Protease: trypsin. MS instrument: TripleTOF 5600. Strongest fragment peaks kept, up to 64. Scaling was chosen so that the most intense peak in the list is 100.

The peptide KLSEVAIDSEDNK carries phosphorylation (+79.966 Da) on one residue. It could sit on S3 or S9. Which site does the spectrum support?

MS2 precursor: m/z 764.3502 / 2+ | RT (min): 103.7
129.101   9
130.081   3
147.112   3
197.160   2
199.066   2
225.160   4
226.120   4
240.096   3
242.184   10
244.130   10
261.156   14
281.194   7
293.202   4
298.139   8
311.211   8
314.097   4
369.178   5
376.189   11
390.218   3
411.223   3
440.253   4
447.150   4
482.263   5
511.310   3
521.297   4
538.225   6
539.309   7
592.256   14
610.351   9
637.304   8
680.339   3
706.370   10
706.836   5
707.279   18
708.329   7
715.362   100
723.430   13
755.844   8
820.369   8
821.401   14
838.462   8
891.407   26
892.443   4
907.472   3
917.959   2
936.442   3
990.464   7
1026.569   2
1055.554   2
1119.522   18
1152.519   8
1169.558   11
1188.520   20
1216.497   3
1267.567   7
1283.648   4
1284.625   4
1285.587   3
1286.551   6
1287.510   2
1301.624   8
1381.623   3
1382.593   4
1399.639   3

The modified site is S3, giving KLS[Phospho]EVAIDSEDNK. Fits S3, not S9: y6 at 707.279, y8 at 891.407 and y10 at 1119.522.

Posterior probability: 99%
Labelled peaks: 147.112 is y1, 261.156 is y2, 376.189 is y3, 592.256 is y5, 707.279 is y6, 820.369 is y7, 891.407 is y8, 990.464 is y9, 1119.522 is y10, 242.184 is b2, 538.225 is b4, 637.304 is b5, 708.329 is b6, 821.401 is b7, 936.442 is b8, 1152.519 is b10, 1267.567 is b11, 129.101 is y1-H2O, 244.130 is y2-NH3, 1188.520 is y11-H3PO4, 1301.624 is y12-H3PO4, 1382.593 is y12-NH3, 225.160 is b2-NH3, 311.211 is b3-H3PO4, 440.253 is b4-H3PO4, 539.309 is b5-H3PO4, 610.351 is b6-H3PO4, 723.430 is b7-H3PO4, 838.462 is b8-H3PO4, 1169.558 is b11-H3PO4, 680.339 is a6, 715.362 is p-H3PO4²⁺, 755.844 is p-NH3²⁺